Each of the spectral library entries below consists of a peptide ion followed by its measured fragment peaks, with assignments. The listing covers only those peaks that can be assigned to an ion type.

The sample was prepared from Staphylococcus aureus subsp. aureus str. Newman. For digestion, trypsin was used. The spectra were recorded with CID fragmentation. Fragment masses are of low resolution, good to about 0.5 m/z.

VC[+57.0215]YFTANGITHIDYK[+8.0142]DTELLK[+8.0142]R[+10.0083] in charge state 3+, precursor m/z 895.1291
[1212.58 999] <y20^2>
[1057.71 764] <y18^2>
[1131.48 537] <y19^2>
[1006.98 262] <y17^2>
[971.52 250] <y16^2>
[862.21 229] <y21^3>
[808.79 133] <y20^3>
[1203.89 129] <y20-H2O^2>
[829.29 107] <y13^2>
[1122.30 102] <y19-H2O^2>
[914.46 99] <y15^2>
[777.66 92] <y6>
[856.23 84] <b7>
[1250.59 83] <b21^2>
[423.19 58] <b3>
[1492.86 52] <b13>
[1191.82 51] <y9>
[1182.30 34] <b20^2>
[1125.83 30] <b19^2>
Match probability: 0.99

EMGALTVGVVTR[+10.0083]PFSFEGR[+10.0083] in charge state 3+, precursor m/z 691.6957
[843.17 999] <y15^2>
[786.44 907] <y14^2>
[736.20 655] <y13^2>
[907.21 457] <y17^2>
[608.43 386] <y10^2>
[849.59 199] <y7>
[371.22 157] <y3>
[558.91 142] <y9^2>
[508.57 135] <y8^2>
[658.04 134] <y11^2>
[677.54 125] <y12-H2O^2>
[484.28 97] <b5-H2O>
[850.59 69] <y7+i>
[831.46 43] <y7-H2O>
[300.13 37] <b3-H2O>
[613.02 36] <b12^2>
[372.29 35] <y3+i>
[605.32 33] <y5>
[686.49 32] <y12^2>
[485.17 29] <b5-H2O+i>
Match probability: 0.99

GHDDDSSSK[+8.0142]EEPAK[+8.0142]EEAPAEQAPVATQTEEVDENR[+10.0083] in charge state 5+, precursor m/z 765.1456
[775.75 999] <b22^3>
[864.80 396] <b25^3>
[898.76 366] <b26^3>
[841.13 352] <b24^3>
[1001.55 277] <y8>
[1163.27 253] <b22^2>
[642.39 242] <y5>
[543.31 230] <y4>
[749.64 153] <y13^2>
[598.45 124] <b11^2>
[900.55 84] <y7>
[651.49 75] <y11^2>
[643.43 71] <y5+i>
[963.67 71] <b18^2>
[1002.57 69] <y8+i>
[540.03 67] <b5>
Match probability: 0.99